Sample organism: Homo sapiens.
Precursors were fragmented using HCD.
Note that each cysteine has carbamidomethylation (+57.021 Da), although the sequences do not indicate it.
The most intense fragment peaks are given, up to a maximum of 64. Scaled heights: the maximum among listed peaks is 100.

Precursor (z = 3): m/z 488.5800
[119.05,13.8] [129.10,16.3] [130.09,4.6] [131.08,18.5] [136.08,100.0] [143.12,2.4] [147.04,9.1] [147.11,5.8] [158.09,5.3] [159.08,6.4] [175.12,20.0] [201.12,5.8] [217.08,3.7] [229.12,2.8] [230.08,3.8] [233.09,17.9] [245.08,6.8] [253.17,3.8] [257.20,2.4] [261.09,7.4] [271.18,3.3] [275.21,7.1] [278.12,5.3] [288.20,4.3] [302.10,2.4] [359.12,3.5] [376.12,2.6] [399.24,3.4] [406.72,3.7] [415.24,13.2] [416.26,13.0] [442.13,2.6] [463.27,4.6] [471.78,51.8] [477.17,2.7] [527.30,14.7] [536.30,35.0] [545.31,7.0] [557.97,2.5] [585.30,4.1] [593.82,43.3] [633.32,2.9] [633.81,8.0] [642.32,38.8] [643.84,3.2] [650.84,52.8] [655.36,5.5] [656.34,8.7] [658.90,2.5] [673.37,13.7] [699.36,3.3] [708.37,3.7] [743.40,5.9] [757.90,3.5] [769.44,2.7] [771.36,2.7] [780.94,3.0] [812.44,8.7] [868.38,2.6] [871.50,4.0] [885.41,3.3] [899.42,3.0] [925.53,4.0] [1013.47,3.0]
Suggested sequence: YNDEIRQEQLR (near certain, 99%)
Molecular formula: C61H98N20O22
Calculated monoisotopic mass: 1462.7165 Da
Bonds covered: 10 of 10
Protein: KH domain-containing, RNA-binding, signal transduction-associated protein 2 (KHDRBS2, Q5VWX1)
Location: 163-173
Organism: Homo sapiens
Stretches of unproven order: none
Identified fragments:
- y1, 175.12
- y2, 288.20
- y3, 416.26
- y4, 545.31
- y5, 673.37
- y6++, 415.24
- y7++, 471.78
- y8++, 536.30
- y9++, 593.82
- y10++, 650.84
- b2, 278.12
- y1-NH3, 158.09
- y2-NH3, 271.18
- y3-NH3, 399.24
- y4-H2O, 527.30
- y5-H2O, 655.36
- y5-NH3, 656.34
- y6-NH3, 812.44
- y6-NH3++, 406.72
- y7-NH3, 925.53
- y7-NH3++, 463.27
- y9-NH3++, 585.30
- y10-NH3++, 642.32
- b2-NH3, 261.09
- b3-NH3, 376.12
- int(DE-CO), 217.08
- int(ND), 230.08
- int(DE), 245.08
- int(NDE), 359.12
- immonium Y, 136.08